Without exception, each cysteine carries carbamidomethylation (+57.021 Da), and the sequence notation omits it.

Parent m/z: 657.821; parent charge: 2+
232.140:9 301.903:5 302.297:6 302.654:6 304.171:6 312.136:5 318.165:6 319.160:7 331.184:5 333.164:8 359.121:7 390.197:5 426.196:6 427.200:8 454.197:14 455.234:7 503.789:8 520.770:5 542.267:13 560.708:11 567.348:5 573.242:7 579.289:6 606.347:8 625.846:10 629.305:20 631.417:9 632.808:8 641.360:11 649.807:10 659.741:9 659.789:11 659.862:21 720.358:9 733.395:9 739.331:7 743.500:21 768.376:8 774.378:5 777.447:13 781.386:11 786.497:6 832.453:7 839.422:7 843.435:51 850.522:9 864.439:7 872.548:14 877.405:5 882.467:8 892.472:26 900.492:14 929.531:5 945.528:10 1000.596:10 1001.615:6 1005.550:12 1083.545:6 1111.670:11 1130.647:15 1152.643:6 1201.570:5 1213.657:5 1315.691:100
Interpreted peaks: y2 at 232.140, b3 at 359.121, b4-H2O at 454.197, y4 at 542.267, y5 at 629.305, y6 at 843.435
Leading candidate: ENDIK(+86.04)SYFGR (high, 90%)
Matched intensity: 16% | Backbone bonds with an ion: 5 of 9 | Protein match: Flap endonuclease 1 (Fen1, P39749) | Residues: 20-29 | Organism: Mus musculus | Neutral mass: 1313.627 Da

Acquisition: Organism(s): Mus musculus. Conditions of this sample: material: kidney. Digestion protease: trypsin. MS used: timsTOF Pro. These are deconvoluted peaks, so an ion of higher charge, the precursor included, can appear at its 1+ m/z.